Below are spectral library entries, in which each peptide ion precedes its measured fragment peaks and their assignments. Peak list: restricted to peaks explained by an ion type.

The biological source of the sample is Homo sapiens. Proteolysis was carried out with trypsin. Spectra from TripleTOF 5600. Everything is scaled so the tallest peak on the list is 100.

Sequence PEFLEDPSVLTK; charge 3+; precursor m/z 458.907
102.055 17 imm. E
120.078 35 imm. F
147.115 25 y1
199.107 46 a2
227.104 100 b2
248.157 38 y2
322.704 35 y6(2+)
361.239 26 y3
397.243 15 internal PSVL
487.255 28 b4
547.336 72 y5
588.302 21 a5
616.299 24 b5
626.389 22 y6-H2O
644.403 92 y6
731.324 98 b6
Conf.: very high